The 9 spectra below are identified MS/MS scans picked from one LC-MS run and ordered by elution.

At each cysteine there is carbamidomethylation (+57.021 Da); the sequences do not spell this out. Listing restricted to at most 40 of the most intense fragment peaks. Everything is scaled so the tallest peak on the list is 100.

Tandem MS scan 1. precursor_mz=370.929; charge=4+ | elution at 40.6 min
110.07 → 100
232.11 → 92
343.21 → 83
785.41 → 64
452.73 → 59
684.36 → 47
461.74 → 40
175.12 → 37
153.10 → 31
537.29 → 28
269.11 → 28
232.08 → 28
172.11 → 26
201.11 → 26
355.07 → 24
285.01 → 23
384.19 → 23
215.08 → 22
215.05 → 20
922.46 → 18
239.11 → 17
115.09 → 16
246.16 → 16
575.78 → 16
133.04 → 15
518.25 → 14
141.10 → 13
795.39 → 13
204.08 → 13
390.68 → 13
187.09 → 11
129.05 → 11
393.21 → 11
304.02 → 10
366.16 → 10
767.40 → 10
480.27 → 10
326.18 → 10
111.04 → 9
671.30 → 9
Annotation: 175.12 [y_1] | 246.16 [y_2] | 343.21 [y_3] | 172.11 [y_3++] | 480.27 [y_4] | 537.29 [y_5] | 684.36 [y_6] | 785.41 [y_7] | 393.21 [y_7++] | 922.46 [y_8] | 461.74 [y_8++] | 575.78 [y_10++] | 384.19 [y_10+++] | 232.08 [b_2] | 326.18 [y_3-NH3] | 767.40 [y_7-H2O] | 452.73 [y_8-H2O++] | 518.25 [y_9-H2O++] | 204.08 [a_2] | 239.11 [internal HT] | 269.11 [internal MH] | 366.16 [internal PMH] | 110.07 [immonium H] | 133.04 [immonium C(cam)]
Call: ACVPMHTFGHPAR
Est. probability: 99%
Mods: only the fixed ones
Calculated mass: 1479.6864 Da

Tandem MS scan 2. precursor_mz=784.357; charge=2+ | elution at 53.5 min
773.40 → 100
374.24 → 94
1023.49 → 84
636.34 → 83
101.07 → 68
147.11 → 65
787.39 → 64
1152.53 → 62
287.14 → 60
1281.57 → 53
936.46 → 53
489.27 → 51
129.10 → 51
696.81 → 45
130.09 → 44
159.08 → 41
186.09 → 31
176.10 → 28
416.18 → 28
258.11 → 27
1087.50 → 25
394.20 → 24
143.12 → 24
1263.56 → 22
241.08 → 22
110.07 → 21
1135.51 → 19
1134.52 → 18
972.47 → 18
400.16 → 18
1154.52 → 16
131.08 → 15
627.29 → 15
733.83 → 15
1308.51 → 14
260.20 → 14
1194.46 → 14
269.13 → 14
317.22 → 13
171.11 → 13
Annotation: 147.11 [y_1] | 260.20 [y_2] | 317.22 [y_3] | 374.24 [y_4] | 489.27 [y_5] | 636.34 [y_6] | 773.40 [y_7] | 936.46 [y_8] | 1023.49 [y_9] | 1152.53 [y_10] | 1281.57 [y_11] | 733.83 [y_13++] | 159.08 [b_2] | 287.14 [b_3] | 416.18 [b_4] | 1194.46 [b_10] | 1308.51 [b_12] | 129.10 [y_1-H2O] | 130.09 [y_1-NH3] | 1134.52 [y_10-H2O] | 1135.51 [y_10-NH3] | 1263.56 [y_11-H2O] | 696.81 [y_12-NH3++] | 269.13 [b_3-H2O] | 131.08 [a_2] | 143.12 [internal GL-CO] | 171.11 [internal GL] | 186.09 [internal GQ] | 258.11 [internal QE] | 400.16 [internal HFD] | 101.07 [immonium Q] | 110.07 [immonium H]
Call: TGQEESYHFDGGLK
Est. probability: 99%
Mods: none
Calculated mass: 1566.6951 Da

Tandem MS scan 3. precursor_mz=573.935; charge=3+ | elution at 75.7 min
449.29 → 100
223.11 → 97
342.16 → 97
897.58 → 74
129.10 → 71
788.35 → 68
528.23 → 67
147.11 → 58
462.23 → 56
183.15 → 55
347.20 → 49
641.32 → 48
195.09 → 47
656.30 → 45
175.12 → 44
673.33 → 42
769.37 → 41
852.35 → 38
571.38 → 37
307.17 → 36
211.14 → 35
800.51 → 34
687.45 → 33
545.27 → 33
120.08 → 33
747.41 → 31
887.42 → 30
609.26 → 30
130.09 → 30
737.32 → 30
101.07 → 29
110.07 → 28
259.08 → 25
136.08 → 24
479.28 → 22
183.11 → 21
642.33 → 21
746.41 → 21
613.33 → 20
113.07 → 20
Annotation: 175.12 [y_1] | 347.20 [y_3] | 462.23 [y_4] | 609.26 [y_5] | 737.32 [y_6] | 852.35 [y_7] | 195.09 [b_2] | 342.16 [b_3] | 528.23 [b_4] | 641.32 [b_5] | 769.37 [b_6] | 223.11 [y_4-NH3++] | 545.27 [y_5-CH4SO] | 673.33 [y_6-CH4SO] | 788.35 [y_7-CH4SO] | 887.42 [y_8-CH4SO] | 613.33 [a_5] | 101.07 [immonium Q] | 110.07 [immonium H] | 120.08 [immonium F]
Call: GHFWIQVDQM[Oxidation]DTAR
Est. probability: 99%
Mods: oxidation on M10
Calculated mass: 1718.7835 Da

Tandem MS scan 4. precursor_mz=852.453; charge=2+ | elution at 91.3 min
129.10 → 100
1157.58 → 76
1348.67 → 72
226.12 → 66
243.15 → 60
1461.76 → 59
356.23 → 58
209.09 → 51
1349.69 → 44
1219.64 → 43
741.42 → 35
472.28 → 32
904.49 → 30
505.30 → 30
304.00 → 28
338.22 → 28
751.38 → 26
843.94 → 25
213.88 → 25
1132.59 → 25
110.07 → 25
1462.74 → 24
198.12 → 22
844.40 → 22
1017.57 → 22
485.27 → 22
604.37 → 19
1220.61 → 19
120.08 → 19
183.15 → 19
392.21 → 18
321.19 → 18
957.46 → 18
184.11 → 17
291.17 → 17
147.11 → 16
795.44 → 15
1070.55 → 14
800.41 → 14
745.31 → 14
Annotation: 147.11 [y_1] | 291.17 [y_3] | 392.21 [y_4] | 505.30 [y_5] | 604.37 [y_6] | 741.42 [y_7] | 904.49 [y_8] | 1017.57 [y_9] | 1219.64 [y_11] | 1348.67 [y_12] | 1461.76 [y_13] | 795.44 [y_14++] | 243.15 [b_2] | 356.23 [b_3] | 485.27 [b_4] | 129.10 [y_1-H2O] | 226.12 [b_2-NH3] | 338.22 [b_3-H2O] | 843.94 [precursor-NH3++] | 110.07 [immonium H]
Call: NKIESDIYHVLTGSK
Est. probability: 99%
Mods: none
Calculated mass: 1702.8890 Da

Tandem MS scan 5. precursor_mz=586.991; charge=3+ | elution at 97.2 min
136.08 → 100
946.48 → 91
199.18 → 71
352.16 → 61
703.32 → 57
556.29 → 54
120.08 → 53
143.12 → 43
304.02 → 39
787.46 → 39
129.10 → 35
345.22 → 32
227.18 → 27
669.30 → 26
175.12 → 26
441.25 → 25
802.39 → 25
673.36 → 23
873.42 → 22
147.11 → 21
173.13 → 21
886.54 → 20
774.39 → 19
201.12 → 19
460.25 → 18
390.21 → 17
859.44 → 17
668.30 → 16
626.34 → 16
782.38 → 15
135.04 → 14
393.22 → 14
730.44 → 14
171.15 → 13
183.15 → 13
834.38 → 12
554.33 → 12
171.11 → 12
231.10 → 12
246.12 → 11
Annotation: 147.11 [y_1] | 730.44 [y_8] | 787.46 [y_9] | 886.54 [y_10] | 393.22 [b_4] | 556.29 [b_5] | 703.32 [b_6] | 352.16 [b_6++] | 802.39 [b_7] | 873.42 [b_8] | 129.10 [y_1-H2O] | 136.08 [immonium Y]
Call: HGVVYM[Oxidation]VAVGGAAALISK
Est. probability: 90%
Mods: oxidation on M6
Calculated mass: 1757.9498 Da

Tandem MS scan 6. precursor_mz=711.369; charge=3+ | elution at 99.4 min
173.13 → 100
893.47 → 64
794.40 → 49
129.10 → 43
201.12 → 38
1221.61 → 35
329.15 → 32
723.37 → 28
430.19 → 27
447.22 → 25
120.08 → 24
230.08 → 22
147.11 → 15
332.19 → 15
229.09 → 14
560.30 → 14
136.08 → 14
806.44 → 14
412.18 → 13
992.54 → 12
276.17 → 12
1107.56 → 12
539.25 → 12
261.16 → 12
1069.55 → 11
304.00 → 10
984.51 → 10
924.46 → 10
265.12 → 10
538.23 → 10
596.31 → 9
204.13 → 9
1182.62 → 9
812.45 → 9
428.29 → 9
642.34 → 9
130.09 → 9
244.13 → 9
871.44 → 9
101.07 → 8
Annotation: 147.11 [y_1] | 204.13 [y_2] | 642.34 [y_6] | 812.45 [y_8] | 1069.55 [y_10] | 1182.62 [y_11] | 538.23 [b_4] | 129.10 [y_1-H2O] | 130.09 [y_1-NH3] | 101.07 [immonium Q] | 136.08 [immonium Y]
Call: MDKYTPTIIEQGIHGMIGK
Est. probability: 90%
Mods: none
Calculated mass: 2131.0806 Da

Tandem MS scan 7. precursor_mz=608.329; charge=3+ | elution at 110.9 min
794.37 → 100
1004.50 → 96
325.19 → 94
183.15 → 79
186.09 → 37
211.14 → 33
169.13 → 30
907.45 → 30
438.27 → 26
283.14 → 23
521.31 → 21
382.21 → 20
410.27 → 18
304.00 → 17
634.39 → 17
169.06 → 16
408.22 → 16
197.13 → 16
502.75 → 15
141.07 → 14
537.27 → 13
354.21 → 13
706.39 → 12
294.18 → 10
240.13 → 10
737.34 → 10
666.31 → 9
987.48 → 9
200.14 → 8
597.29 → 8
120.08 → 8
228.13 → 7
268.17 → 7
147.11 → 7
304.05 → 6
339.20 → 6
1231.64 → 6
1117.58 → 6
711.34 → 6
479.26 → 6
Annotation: 147.11 [y_1] | 294.18 [y_2] | 408.22 [y_3] | 537.27 [y_4] | 666.31 [y_5] | 737.34 [y_6] | 794.37 [y_7] | 907.45 [y_8] | 1004.50 [y_9] | 502.75 [y_9++] | 1117.58 [y_10] | 186.09 [b_2] | 283.14 [b_3] | 382.21 [b_4] | 479.26 [b_5] | 706.39 [b_7] | 987.48 [y_9-NH3] | 169.06 [b_2-NH3] | 354.21 [a_4] | 169.13 [internal PV-CO] | 183.15 [internal PI-CO] | 197.13 [internal PV] | 200.14 [internal IN-CO] | 211.14 [internal PI] | 228.13 [internal IN] | 268.17 [internal PIG] | 325.19 [internal PIN] | 339.20 [internal PIGA] | 438.27 [internal PINI] | 521.31 [internal PVPIN] | 597.29 [internal PIGAEE] | 634.39 [internal PVPINI] | 120.08 [immonium F]
Call: ANPVPINIPIGAEENFK
Est. probability: 99%
Mods: none
Calculated mass: 1821.9625 Da

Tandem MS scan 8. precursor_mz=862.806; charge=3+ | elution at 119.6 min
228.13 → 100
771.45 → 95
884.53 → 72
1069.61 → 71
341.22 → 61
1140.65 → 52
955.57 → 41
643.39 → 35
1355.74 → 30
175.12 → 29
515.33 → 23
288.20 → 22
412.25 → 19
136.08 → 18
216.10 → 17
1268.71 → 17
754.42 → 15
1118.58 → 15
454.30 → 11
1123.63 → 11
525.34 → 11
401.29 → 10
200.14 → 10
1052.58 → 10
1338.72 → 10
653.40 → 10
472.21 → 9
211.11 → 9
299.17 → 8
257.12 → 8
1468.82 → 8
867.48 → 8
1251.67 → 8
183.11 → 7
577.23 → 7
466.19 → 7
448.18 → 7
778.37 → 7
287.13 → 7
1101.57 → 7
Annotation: 175.12 [y_1] | 288.20 [y_2] | 401.29 [y_3] | 515.33 [y_4] | 643.39 [y_5] | 771.45 [y_6] | 884.53 [y_7] | 955.57 [y_8] | 1069.61 [y_9] | 1140.65 [y_10] | 1268.71 [y_11] | 1355.74 [y_12] | 1468.82 [y_13] | 228.13 [b_2] | 341.22 [b_3] | 454.30 [b_4] | 525.34 [b_5] | 653.40 [b_6] | 1118.58 [b_11] | 754.42 [y_6-NH3] | 1052.58 [y_9-NH3] | 1123.63 [y_10-NH3] | 1251.67 [y_11-NH3] | 1338.72 [y_12-NH3] | 211.11 [b_2-NH3] | 1101.57 [b_11-NH3] | 200.14 [a_2] | 216.10 [internal QS] | 257.12 [internal QQ] | 287.13 [internal AQS] | 299.17 [internal NAI] | 412.25 [internal NILA] | 136.08 [immonium Y]
Call: LNILAQSGSYALSQANAIQQNILR
Est. probability: 99%
Mods: none
Calculated mass: 2585.3925 Da

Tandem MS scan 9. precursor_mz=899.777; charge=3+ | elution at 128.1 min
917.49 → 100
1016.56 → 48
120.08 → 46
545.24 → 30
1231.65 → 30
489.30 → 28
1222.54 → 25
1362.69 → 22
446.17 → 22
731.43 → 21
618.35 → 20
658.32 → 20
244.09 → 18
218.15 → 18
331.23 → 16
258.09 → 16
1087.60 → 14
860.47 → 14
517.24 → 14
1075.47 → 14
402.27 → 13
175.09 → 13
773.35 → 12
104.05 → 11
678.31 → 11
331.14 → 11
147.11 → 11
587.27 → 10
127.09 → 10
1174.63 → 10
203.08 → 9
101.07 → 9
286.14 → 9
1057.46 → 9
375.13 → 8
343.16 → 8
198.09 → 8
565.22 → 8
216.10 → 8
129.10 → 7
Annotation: 147.11 [y_1] | 218.15 [y_2] | 331.23 [y_3] | 402.27 [y_4] | 489.30 [y_5] | 618.35 [y_6] | 731.43 [y_7] | 860.47 [y_8] | 917.49 [y_9] | 1016.56 [y_10] | 1087.60 [y_11] | 1174.63 [y_12] | 1231.65 [y_13] | 1362.69 [y_14] | 203.08 [b_2] | 331.14 [b_3] | 446.17 [b_4] | 545.24 [b_5] | 658.32 [b_6] | 773.35 [b_7] | 1075.47 [b_10] | 1222.54 [b_11] | 129.10 [y_1-H2O] | 1057.46 [b_10-H2O] | 175.09 [a_2] | 517.24 [a_5] | 198.09 [internal SQ-H2O] | 216.10 [internal SQ] | 244.09 [internal QD] | 286.14 [internal VGE] | 343.16 [internal QDV] | 375.13 [internal MQD] | 101.07 [immonium Q] | 104.05 [immonium M] | 120.08 [immonium F]
Call: AMQDVLDSSQFIMGSAVGELESALAK
Est. probability: 99%
Mods: none
Calculated mass: 2696.3037 Da

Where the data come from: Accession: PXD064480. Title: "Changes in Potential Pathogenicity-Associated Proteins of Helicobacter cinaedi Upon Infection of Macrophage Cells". Material from Helicobacter cinaedi CCUG 18818 = ATCC BAA-847 was analysed. Proteome of Helicobacter cinaedi strain BAA-847 was profiled under standard culture conditions and after 24 h infection of M1-type macrophages derived from donor blood, to find proteins linked to pathogenicity and foam cell formation. Recorded for this sample: strain: ATCC BAA-847. Cleavage enzyme: trypsin. Data acquired on Q Exactive HF.